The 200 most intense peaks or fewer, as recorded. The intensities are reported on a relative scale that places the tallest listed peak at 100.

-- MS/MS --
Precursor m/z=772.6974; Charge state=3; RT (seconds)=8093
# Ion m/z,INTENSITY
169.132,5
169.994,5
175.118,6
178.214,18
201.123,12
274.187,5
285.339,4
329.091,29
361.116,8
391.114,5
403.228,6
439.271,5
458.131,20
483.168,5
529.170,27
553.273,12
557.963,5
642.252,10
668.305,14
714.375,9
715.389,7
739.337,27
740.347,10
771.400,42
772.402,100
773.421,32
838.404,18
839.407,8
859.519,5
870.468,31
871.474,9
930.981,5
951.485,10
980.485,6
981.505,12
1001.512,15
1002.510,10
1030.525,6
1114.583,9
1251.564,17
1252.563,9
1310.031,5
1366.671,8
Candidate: [-18.0106]-EGC[+57.0215]EAIVDTGTSLMVGPVDEVR
Confidence: fair, 70%
Measured neutral mass: 2315.070 Da
Fragment annotation: 175.118 (y1), 274.187 (y2), 403.228 (y3), 714.375 (y6), 870.468 (y8), 1001.512 (y9), 1114.583 (y10), 329.091 (b3), 458.131 (b4), 529.170 (b5), 642.252 (b6), 201.123 (SL internal), 361.116 (C[+57.0215]EA internal), 871.474 (y8 isotope), 1002.510 (y9 isotope)

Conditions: The sample material stems from Homo sapiens. The protease used was trypsin. MS/MS acquired on Orbitrap Fusion Lumos.